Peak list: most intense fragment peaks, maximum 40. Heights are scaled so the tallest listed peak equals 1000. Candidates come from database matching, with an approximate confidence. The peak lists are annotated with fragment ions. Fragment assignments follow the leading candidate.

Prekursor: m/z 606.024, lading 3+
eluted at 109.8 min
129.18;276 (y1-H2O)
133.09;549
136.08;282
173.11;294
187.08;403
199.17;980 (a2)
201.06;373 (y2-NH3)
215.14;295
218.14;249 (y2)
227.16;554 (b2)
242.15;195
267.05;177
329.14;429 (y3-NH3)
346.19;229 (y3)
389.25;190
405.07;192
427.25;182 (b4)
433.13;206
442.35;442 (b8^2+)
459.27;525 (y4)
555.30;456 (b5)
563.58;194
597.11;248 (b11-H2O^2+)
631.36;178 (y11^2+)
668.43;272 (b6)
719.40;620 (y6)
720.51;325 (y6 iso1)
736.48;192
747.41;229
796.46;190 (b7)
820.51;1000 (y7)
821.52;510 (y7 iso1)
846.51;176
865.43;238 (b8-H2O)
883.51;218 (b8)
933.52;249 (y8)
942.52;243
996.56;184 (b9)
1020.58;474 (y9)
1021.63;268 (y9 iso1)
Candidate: LLAEQLQSLTLFLQAK
Est. probability: 99%
Competing matches: none found
Formula: C84H142N20O24
Monoisotopic mass: 1815.0506 Da
Explained intensity: 72%
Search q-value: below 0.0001
Protein: Sperm-associated antigen 5 (Spag5, Q7TME2)
Location: 847-862
Taxon: Mus musculus
Neutral mass: 1815.050 Da
Order taken from the database: A3-E4, L11-F12, A15-K16

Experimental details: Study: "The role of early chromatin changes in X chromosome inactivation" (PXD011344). Taxon: Mus musculus. Digestion: trypsin. Fragmentation: HCD; instrument: Orbitrap Fusion. MS2 resolution: low (0.5 m/z tolerance).